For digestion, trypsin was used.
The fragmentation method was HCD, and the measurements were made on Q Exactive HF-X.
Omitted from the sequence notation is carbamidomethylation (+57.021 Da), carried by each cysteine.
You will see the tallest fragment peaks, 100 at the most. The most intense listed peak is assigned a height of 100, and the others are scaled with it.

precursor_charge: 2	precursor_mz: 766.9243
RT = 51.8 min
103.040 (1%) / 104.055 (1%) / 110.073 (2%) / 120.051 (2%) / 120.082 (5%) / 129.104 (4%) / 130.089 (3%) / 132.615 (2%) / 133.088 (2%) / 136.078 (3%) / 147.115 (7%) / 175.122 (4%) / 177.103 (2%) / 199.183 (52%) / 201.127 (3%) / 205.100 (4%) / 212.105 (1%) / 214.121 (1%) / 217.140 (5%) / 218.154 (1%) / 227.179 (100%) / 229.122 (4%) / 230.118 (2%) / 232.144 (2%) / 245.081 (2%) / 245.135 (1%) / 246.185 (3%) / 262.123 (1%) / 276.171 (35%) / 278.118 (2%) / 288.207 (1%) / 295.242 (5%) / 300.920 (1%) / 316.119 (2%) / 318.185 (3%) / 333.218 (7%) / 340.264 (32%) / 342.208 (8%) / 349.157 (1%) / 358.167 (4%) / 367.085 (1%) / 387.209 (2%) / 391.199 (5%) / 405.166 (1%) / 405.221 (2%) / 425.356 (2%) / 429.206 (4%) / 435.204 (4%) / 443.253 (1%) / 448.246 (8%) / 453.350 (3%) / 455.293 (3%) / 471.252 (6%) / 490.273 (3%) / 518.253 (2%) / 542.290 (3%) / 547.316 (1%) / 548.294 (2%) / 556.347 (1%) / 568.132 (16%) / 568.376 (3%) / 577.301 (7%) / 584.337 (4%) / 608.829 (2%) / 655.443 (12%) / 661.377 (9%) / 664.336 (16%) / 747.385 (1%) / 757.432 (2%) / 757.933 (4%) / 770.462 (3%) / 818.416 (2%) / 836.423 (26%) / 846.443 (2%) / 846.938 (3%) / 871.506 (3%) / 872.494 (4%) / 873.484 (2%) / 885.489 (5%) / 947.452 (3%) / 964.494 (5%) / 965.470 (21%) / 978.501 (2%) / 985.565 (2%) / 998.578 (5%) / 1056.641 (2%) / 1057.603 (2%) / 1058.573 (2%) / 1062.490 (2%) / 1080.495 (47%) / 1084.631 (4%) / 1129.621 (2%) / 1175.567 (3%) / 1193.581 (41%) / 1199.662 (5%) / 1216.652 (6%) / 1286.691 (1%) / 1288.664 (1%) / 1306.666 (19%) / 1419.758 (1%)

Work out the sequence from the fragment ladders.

From precursor m/z 766.9243 and charge 2+, the neutral mass comes to 1531.834 Da.

y ladder (C-terminus first), start = water + proton (19.018):
y1 175.122: +156.104 = R
y2 276.171: +101.049 = T
y3 391.199: +115.028 = D
y4 490.273: +99.074 = V
y5 577.301: +87.028 = S
y6 664.336: +87.035 = S
y8 836.423: +172.087 = a gap (could be A + T, in either order)
y9 965.470: +129.047 = E
y10 1080.495: +115.025 = D
y11 1193.581: +113.086 = L/I
y12 1306.666: +113.085 = L/I
y13 1419.758: +113.092 = L/I
What is left from the last y ion to MH+: 113.08 = L/I

Stepping through the b ions from the N-terminus, beginning from a proton (1.007):
b2 227.179: +226.172 = tentatively L/I + L/I
b3 340.264: +113.085 = L/I
b4 453.350: +113.086 = L/I
b5 568.376: +115.026 = D

So far the sequence reads LLLLDE[172.087]SSVDTR, with masses in place of the unread parts. Any L could be I.

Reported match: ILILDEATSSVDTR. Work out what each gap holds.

The gap of 172.087 is AT, calculated 172.085.
The peptide's calculated mass is 1531.809 Da.

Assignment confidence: high, 99%
Ion assignments: 175.122 -> y1; 199.183 -> a2; 201.127 -> int(LD-CO); 227.179 -> b2; 229.122 -> int(LD); 245.081 -> int(DE); 276.171 -> y2; 316.119 -> int(DEA); 340.264 -> b3; 342.208 -> int(ILD); 358.167 -> int(LDE); 391.199 -> y3; 425.356 -> a4; 429.206 -> int(LDEA); 453.350 -> b4; 455.293 -> int(LILD); 471.252 -> int(ILDE); 490.273 -> y4; 568.376 -> b5; 577.301 -> y5; 664.336 -> y6; 818.416 -> y8-H2O; 836.423 -> y8; 947.452 -> y9-H2O; 965.470 -> y9; 1062.490 -> y10-H2O; 1080.495 -> y10; 1175.567 -> y11-H2O; 1193.581 -> y11; 1288.664 -> y12-H2O; 1306.666 -> y12; 1419.758 -> y13